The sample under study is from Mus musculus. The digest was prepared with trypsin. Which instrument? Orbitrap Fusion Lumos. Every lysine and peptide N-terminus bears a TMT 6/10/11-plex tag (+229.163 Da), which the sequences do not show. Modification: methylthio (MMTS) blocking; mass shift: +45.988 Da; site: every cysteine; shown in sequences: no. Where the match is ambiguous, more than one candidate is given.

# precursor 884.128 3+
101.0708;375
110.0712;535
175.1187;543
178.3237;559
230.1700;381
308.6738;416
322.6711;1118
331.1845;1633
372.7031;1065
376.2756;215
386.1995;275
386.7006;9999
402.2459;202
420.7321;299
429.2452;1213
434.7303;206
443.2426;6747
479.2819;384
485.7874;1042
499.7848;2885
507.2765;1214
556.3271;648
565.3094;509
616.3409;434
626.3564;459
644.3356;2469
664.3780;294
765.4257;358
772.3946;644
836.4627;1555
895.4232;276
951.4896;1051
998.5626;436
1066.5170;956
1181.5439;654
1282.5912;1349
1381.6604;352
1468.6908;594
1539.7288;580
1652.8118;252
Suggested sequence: GGYHQLIIASVTDDDATVYQVR
Certainty: 99%
Mods: only the fixed ones
Taxon: Mus musculus
Observed mass: 2649.362 Da
Labelled peaks: y1 (175.1187), y3 (402.2459), y4 (565.3094), y5 (664.3780), y6 (765.4257), y7 (836.4627), y8 (951.4896), y9 (1066.5170), y10 (1181.5439), y11 (1282.5912), y12 (1381.6604), y13 (1468.6908), y14 (1539.7288), y15 (1652.8118), b3 (507.2765), b4 (644.3356), b4^2+ (322.6711), b5 (772.3946), b5^2+ (386.7006), b6^2+ (443.2426), b7 (998.5626), b7^2+ (499.7848), b8^2+ (556.3271), b6-NH3^2+ (434.7303), b10-H2O^2+ (626.3564), a3 (479.2819), a4 (616.3409), Q immonium (101.0708), H immonium (110.0712), intact tag (230.1700)